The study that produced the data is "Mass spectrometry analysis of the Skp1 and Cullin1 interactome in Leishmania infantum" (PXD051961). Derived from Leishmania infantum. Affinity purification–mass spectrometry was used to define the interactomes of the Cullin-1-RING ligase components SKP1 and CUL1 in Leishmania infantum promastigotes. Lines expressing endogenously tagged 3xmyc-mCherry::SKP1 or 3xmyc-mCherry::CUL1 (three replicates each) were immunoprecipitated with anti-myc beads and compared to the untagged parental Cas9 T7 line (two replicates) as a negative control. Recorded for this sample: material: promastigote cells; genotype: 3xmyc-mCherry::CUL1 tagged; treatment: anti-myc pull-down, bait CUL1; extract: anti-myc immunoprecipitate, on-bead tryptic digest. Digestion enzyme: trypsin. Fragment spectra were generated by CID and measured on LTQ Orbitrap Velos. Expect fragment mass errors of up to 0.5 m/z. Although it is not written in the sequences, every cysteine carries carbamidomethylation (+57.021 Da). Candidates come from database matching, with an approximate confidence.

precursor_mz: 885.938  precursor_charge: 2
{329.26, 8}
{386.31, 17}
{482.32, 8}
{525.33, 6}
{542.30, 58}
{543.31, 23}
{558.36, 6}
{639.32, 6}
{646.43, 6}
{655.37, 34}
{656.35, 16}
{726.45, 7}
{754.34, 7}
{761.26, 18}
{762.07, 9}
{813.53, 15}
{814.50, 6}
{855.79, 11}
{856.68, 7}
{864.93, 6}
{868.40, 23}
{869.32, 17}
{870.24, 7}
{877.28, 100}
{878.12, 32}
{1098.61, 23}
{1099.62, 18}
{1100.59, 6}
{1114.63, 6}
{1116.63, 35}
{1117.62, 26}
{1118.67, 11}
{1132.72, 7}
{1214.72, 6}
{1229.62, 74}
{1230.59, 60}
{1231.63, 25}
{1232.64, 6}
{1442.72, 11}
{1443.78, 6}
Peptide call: HIAFADASPFGN[+0.9840]GRPGR 99%
Chemical formula: C78H115N25O23; Calculated mass: 1769.8598 Da; Explained intensity: 74%; Bonds covered: 8 of 16; Taxon: Leishmania infantum; Precursor neutral mass: 1769.861 Da; Residues the ladder does not order: H1-I2, A3-A5, P9-G11, G13-R14, P15-R17
Assigned peaks:
ion	m/z
y_3	329.26
y_5-NH3	525.33
y_5	542.30
y_5 isotope	543.31
y_6-H2O	639.32
b_6	655.37
b_6 isotope	656.35
b_7	726.45
y_15++	761.26
b_8	813.53
b_8 isotope	814.50
precursor-H2O++	877.28
y_11-H2O	1098.61
b_11	1114.63
y_11	1116.63
y_11 isotope	1117.62
y_12-NH3	1214.72
b_12	1229.62
b_12 isotope	1230.59
y_12	1231.63
y_12 isotope	1232.64
b_14	1442.72
b_14 isotope	1443.78